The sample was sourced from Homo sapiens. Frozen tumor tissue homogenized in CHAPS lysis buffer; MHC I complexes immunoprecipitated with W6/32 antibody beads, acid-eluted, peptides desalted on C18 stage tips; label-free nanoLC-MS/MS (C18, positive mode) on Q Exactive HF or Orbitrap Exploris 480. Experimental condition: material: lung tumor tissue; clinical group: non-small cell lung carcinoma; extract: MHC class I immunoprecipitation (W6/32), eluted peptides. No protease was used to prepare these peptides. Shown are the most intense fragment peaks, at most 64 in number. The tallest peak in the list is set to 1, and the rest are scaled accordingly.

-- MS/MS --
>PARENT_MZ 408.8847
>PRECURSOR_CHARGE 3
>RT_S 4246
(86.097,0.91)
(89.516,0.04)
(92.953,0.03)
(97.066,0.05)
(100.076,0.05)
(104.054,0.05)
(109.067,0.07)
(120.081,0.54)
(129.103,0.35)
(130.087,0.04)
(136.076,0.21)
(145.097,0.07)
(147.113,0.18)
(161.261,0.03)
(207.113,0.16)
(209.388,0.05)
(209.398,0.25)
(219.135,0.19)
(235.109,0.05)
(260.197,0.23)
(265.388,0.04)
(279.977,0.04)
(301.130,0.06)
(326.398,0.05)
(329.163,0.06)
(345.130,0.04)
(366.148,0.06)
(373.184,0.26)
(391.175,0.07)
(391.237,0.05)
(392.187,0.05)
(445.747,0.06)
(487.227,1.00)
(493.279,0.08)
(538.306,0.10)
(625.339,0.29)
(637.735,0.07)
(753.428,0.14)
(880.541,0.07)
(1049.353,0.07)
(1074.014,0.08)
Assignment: RTDNISFMLK - 99%
Molecular formula: C53H89N15O16S; Calculated monoisotopic mass: 1223.6332 Da; Precursor error: -0.8 ppm; Cleavages seen: 7 of 9; Protein match: Tyrosine-protein kinase JAK1 (JAK1, P23458); Order not shown by the fragments: R1-D3
Fragment assignments: 487.23 b4 | 86.10 immonium L/I | 120.08 immonium F | 129.10 y1-H2O | 625.34 y5 | 373.18 b3 | 260.20 y2 | 147.11 y1 | 538.31 y4 | 366.15 int(SFM) | 235.11 b4-H2O++ | 391.24 y3 | 104.05 immonium M | 130.09 y1-NH3